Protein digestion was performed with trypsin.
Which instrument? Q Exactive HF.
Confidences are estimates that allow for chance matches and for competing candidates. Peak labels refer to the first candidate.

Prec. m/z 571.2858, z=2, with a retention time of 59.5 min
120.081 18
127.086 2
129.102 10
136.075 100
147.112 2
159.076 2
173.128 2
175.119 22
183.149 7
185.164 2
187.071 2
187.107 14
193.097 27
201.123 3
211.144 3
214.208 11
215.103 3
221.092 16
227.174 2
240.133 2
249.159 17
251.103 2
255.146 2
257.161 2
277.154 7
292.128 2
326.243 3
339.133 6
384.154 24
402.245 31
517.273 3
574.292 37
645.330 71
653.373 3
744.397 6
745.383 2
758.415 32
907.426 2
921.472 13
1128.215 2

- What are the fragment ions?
  y1 +R = 175.119; y4 +GAV = 402.245; y5 +D = 517.273; y6 +G = 574.292; y7 +A = 645.330; y8 +L = 758.415; y9 +Y = 921.472; b2 +GY = 221.092; b3 +Y = 384.154; y2-17 = 257.161; a2 = 193.097; int(YL-28) = 249.159; int(YL) = 277.154; imm. Y = 136.075

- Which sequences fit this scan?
  GYYLAGDGAVR
Probability correct: 0.99

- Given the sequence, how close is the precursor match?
  From the calculated m/z, 571.2855, an error of +0.6 ppm follows.

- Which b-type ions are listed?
  b2 and b3.

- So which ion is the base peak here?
  m/z 136.075 = imm. Y; the immonium ion of tyrosine.

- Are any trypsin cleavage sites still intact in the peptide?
  None present.